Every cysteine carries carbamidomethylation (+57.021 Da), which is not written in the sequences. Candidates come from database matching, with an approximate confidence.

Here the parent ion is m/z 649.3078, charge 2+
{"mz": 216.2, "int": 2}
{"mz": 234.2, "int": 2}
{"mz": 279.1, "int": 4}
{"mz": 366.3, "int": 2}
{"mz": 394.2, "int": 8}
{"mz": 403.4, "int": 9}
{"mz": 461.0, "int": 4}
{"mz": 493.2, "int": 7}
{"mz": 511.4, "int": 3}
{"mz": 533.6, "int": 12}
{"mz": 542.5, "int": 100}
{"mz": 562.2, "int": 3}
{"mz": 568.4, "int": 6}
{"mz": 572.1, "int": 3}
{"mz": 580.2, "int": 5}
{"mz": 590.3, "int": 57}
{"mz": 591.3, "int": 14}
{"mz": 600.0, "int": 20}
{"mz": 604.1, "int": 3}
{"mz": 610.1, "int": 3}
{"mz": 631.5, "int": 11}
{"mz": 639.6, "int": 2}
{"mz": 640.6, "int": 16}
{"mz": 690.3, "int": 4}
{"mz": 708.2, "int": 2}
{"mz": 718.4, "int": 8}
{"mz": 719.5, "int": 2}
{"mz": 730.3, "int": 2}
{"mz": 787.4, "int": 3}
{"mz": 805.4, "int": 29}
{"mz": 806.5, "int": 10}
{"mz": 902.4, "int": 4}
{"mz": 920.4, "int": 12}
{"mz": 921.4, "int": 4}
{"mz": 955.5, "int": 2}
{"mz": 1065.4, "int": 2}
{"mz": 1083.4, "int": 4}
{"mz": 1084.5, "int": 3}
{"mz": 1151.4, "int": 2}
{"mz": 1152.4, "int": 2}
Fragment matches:
- y9^2, 542.5
- y5, 590.3
- y7, 805.4
- y10^2, 600.0
- parent-H2O^2, 640.6
- y5 M+1, 591.3
- y8, 920.4
- y9-H2O^2, 533.6
- y7 M+1, 806.5
- y7^2 or b7^2, 403.4
- y6, 718.4
- y3, 394.2
- b5, 580.2
- y9, 1083.4
- y8 M+1, 921.4
- y8-H2O, 902.4
- b6-H2O, 690.3
- b5-H2O, 562.2
- y9 M+1, 1084.5
- b6, 708.2
- y2-H2O, 216.2
- y6 M+1, 719.5
- b10, 1151.4
- y2, 234.2
- b10 M+1, 1152.4
Peptide call: VDYDSKPVCSK (99%)
PTMs: only the fixed ones; Calculated monoisotopic mass: 1296.6020 Da; Mass error: -0.7 ppm; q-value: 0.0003

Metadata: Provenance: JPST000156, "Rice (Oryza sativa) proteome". Sample from Oryza sativa. Sample conditions: material: undifferentiated cultured cells; extract: tryptic digest. Enzyme: trypsin. Acquired on LTQ Orbitrap. Low-resolution MS/MS; allow 0.5 m/z on fragment masses.